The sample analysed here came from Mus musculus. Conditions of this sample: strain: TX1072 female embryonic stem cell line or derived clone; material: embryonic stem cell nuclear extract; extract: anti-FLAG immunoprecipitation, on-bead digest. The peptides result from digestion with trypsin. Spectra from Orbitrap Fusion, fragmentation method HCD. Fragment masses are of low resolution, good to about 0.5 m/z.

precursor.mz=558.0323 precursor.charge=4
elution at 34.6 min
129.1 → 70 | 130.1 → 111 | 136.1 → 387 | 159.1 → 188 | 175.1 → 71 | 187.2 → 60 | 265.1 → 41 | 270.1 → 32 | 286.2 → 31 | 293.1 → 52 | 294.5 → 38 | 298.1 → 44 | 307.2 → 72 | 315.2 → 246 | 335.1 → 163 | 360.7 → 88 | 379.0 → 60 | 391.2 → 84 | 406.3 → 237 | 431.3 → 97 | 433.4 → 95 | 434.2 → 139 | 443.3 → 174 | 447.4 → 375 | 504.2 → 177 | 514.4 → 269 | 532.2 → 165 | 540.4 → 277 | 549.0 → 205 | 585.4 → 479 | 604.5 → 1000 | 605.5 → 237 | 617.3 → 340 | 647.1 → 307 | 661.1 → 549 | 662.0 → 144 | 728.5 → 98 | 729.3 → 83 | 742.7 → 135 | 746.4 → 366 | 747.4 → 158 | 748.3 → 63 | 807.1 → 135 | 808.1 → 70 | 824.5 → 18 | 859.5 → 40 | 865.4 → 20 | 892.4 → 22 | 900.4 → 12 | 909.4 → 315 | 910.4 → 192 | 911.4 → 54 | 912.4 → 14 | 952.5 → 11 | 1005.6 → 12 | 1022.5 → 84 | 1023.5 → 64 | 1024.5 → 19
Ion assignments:
y1 +R: 175.1
y3 +QQ: 431.3
y4 +W: 617.3
y5 +E: 746.4
y6 +Y: 909.4
y7 +L: 1022.5
b8 2+: 447.4
b9 2+ +W: 540.4
b9 3+: 360.7
b10 2+ +Q: 604.5
b11 2+ +L: 661.1
b12 2+ +Y: 742.7
b13 2+ +E: 807.1
y2-NH3: 286.2
y5-H2O: 728.5
y6-NH3: 892.4
b4-NH3: 504.2
a1: 129.1
Y immonium: 136.1
W immonium: 159.1
y5 iso1: 747.4
y6 iso1: 910.4
y7 iso1: 1023.5
Ranking: {"RAHRDGTVWQLYEWQQR": "near certain, 99%"}
PTMs: none; Elemental formula: C99H145N33O27; Monoisotopic mass: 2228.0988 Da; Error: +0.6 ppm; Bonds covered: 8 of 16; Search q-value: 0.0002; Observed mass: 2228.100 Da